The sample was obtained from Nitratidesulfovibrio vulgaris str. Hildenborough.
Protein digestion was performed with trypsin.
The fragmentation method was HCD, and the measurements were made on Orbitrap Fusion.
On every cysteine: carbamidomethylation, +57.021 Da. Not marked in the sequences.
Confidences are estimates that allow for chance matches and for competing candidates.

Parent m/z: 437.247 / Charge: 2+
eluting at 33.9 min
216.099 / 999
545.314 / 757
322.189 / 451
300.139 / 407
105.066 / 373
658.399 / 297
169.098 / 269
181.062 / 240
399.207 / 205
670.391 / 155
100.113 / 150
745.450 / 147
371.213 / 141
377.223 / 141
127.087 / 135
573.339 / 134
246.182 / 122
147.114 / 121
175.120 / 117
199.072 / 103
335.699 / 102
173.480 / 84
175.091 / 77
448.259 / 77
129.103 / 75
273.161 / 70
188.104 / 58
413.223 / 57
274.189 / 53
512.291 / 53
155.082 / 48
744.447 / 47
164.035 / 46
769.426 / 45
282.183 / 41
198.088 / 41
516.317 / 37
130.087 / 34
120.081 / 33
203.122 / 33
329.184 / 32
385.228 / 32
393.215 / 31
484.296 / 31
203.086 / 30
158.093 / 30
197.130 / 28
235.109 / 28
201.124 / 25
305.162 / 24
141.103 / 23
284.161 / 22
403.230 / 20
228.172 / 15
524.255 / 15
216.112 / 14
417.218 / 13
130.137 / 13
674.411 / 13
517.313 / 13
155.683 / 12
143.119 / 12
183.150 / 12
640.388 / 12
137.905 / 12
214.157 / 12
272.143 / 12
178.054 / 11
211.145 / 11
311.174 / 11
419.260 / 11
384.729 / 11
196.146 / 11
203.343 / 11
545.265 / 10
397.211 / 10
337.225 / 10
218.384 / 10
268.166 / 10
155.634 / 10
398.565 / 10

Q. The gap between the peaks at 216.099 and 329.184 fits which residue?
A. The peaks are 113.085 apart, matching leucine or isoleucine (L/I) with residue mass 113.084.

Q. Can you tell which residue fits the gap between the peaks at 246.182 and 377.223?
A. Observed 131.041, residue mass 131.040, matched to methionine (M).

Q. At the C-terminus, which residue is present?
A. It is lysine (K).

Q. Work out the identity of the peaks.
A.
129.103,y1-H2O
130.087,y1-NH3
141.103,PA-CO internal
147.114,y1
169.098,PA internal
175.091,AM-CO internal
183.150,IP-CO internal
188.104,a2
198.088,b2-H2O
199.072,b2-NH3
203.086,AM internal
211.145,IP internal
216.099,b2
228.172,y2-H2O
246.182,y2
273.161,y5++
282.183,IPA internal
300.139,PAM internal
311.174,b3-H2O
329.184,b3
377.223,y3
399.207,PAMV internal
413.223,IPAM internal
448.259,y4
545.314,y5
658.399,y6
769.426,y7-NH3

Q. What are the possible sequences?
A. {"SQIPAMVK": "firm, 99%"}

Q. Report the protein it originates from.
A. Glycolate oxidase, subunit GlcD (glcD, Q726S9), residues 348 to 355.